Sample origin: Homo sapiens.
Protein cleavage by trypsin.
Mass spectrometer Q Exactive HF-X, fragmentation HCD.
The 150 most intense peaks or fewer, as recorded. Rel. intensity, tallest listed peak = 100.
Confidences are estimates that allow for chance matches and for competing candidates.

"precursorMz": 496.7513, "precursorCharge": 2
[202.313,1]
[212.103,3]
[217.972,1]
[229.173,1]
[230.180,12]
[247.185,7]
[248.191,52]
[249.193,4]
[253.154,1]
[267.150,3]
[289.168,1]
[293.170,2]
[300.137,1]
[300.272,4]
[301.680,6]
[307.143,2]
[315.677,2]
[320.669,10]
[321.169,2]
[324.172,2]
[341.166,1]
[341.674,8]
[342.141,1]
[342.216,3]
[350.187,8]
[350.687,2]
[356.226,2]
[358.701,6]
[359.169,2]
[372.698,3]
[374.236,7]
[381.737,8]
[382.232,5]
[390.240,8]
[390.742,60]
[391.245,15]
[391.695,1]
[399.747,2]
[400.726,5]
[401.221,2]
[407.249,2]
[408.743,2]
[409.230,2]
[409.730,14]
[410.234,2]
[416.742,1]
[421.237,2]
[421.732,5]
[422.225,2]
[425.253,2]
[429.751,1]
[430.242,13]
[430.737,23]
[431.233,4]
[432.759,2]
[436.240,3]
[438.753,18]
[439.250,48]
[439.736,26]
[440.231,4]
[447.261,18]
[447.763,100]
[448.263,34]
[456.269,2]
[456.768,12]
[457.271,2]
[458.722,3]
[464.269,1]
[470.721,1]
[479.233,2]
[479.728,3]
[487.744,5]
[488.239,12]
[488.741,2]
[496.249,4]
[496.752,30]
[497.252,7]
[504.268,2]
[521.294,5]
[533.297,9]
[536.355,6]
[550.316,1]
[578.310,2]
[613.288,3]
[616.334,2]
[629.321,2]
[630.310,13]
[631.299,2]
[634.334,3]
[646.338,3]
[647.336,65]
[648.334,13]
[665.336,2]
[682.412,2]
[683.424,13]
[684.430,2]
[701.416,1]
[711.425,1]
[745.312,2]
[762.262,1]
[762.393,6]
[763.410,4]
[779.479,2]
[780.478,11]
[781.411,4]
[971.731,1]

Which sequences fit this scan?
NPFR[+6.0201]GS[+79.9663]PK[+4.0251] [99%]

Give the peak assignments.
y2 at 248.191, y5 at 634.334, y6 at 781.411, y7++ at 439.736, b2 at 212.103, b3 at 359.169, b4 at 521.294, b5 at 578.310, b6 at 745.312, y2-H2O at 230.180, y4-H3PO4 at 374.236, y5-H3PO4 at 536.355, y6-H3PO4 at 683.424, y6-H3PO4++ at 342.216, y7-H3PO4 at 780.478, y7-H3PO4++ at 390.742, b3-H2O at 341.166, b3-NH3 at 342.141, b4-NH3 at 504.268, b6-H3PO4 at 647.336, b6-H3PO4++ at 324.172, b7-H3PO4++ at 372.698, a5 at 550.316, precursor-H3PO4++ at 447.763, precursor-H2O++ at 487.744, precursor-NH3++ at 488.239, precursor++ at 496.752, internal-PFR[+6.0201] at 407.249, internal-PFR[+6.0201]G at 464.269, y2 13C at 249.193, y7-H3PO4++ 13C at 391.245, precursor-H3PO4++ 13C at 448.263, precursor-NH3++ 13C at 488.741, precursor++ 13C at 497.252, b6-H3PO4 13C at 648.334, y6-H3PO4 13C at 684.430